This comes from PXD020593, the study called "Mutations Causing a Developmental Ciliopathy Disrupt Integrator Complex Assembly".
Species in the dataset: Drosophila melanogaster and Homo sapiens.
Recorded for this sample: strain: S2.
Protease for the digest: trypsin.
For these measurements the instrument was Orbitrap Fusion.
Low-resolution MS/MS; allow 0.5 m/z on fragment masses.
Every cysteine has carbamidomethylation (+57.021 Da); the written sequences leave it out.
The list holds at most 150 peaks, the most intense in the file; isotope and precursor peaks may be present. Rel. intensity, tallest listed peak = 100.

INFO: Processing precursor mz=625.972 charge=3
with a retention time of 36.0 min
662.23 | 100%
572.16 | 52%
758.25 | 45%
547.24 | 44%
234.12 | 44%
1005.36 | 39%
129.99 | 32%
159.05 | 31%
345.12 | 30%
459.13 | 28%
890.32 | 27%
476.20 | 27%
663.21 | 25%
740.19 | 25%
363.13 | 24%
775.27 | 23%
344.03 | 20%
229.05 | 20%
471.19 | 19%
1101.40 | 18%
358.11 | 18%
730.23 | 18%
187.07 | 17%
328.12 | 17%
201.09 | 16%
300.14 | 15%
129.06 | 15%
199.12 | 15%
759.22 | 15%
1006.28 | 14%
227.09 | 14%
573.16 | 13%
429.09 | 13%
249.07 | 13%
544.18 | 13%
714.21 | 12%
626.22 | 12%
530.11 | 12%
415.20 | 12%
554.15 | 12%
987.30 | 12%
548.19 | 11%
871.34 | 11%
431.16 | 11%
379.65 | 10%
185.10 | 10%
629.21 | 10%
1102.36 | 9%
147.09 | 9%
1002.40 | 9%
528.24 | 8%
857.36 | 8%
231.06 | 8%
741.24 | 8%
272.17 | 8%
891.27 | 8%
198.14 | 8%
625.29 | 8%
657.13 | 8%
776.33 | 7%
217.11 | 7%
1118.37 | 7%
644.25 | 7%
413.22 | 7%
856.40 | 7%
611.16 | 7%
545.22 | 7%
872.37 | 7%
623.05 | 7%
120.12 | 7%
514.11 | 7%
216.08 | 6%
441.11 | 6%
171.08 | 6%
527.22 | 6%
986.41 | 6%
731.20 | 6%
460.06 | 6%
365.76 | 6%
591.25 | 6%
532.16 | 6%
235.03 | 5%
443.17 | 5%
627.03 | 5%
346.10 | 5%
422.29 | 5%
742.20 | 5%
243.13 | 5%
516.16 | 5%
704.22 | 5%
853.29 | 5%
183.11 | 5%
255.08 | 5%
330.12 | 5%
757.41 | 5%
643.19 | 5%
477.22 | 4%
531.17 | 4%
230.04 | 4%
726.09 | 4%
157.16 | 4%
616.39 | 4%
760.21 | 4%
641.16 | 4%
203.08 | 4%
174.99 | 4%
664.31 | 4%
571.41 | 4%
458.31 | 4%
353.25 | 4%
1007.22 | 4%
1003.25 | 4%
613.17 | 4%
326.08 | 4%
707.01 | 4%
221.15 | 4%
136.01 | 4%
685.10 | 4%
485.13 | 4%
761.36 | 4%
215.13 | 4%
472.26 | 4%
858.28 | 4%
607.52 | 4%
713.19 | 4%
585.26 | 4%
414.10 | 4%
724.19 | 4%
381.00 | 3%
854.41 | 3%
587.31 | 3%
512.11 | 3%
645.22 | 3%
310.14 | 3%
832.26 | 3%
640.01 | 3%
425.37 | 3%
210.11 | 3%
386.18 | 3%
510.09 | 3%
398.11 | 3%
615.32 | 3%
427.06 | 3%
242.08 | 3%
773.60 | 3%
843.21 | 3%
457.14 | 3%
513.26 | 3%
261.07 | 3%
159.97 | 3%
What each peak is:
  129.06 y1-H2O
  129.99 y1-NH3
  147.09 y1
  159.05 imm W
  199.12 b2
  216.08 y2-H2O
  234.12 y2
  300.14 a3
  328.12 b3
  345.12 y3-H2O
  363.13 y3
  441.11 b4-H2O
  459.13 b4
  460.06 b4 13C
  476.20 y4
  477.22 y4 13C
  544.18 a5
  547.24 y5
  548.19 y5 13C
  554.15 b5-H2O
  572.16 b5
  573.16 b5 13C
  662.23 y6
  663.21 y6 13C
  730.23 a6
  740.19 b6-H2O
  741.24 b6-H2O 13C
  758.25 b6
  759.22 b6 13C
  775.27 y7 or y13^2
  853.29 b7-H2O
  871.34 b7
  890.32 y8
  891.27 y8 13C
  986.41 b8
  1005.36 y9
  1006.28 y9 13C
  1101.40 b9
  1102.36 b9 13C
  1118.37 y10
Best hit: TPEMLWLDDLDALESK
Reliability: secure
PTMs: none; Intensity explained: 55%; Bonds covered: 14 of 15; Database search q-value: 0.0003; Source protein: DNA topoisomerase 2 (Top2, P15348); Location: 1160-1175